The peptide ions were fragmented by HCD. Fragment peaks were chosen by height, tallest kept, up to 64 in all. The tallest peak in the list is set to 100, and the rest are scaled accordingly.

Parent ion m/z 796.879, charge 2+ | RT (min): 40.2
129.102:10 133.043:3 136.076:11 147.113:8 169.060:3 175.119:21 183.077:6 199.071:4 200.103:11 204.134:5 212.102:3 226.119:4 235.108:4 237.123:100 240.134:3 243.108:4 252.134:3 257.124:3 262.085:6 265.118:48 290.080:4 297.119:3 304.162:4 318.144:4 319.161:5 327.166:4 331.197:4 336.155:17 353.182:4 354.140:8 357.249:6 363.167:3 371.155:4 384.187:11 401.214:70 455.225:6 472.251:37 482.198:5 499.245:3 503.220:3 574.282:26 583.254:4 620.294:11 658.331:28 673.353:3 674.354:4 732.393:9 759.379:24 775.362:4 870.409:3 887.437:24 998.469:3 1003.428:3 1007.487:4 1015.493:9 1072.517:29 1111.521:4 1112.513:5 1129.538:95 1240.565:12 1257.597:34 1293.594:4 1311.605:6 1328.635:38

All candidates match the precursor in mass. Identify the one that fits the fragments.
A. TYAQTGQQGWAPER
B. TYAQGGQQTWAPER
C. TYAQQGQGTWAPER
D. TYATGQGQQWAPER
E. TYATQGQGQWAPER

B (TYAQGGQQTWAPER). Series b and y, matched ions: 10 for A, 14 for B, 11 for C, 9 for D and 9 for E.

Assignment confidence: 0.99
What each peak is: 136.076 [Y immonium], 175.119 [y1], 200.103 [internal AQ], 235.108 [internal YA], 237.123 [a2], 243.108 [internal QGG], 257.124 [internal QQ], 265.118 [b2], 304.162 [y2], 318.144 [b3-H2O], 336.155 [b3], 363.167 [internal YAQ], 384.187 [y3-NH3], 401.214 [y3], 455.225 [y4-NH3], 472.251 [y4], 499.245 [y8-H2O 2+], 503.220 [b5-H2O], 620.294 [y11-H2O 2+], 658.331 [y5], 759.379 [y6], 870.409 [y7-NH3], 887.437 [y7], 998.469 [y8-NH3], 1015.493 [y8], 1072.517 [y9], 1111.521 [y10-H2O], 1112.513 [y10-NH3], 1129.538 [y10], 1240.565 [y11-NH3], 1257.597 [y11], 1311.605 [y12-NH3], 1328.635 [y12]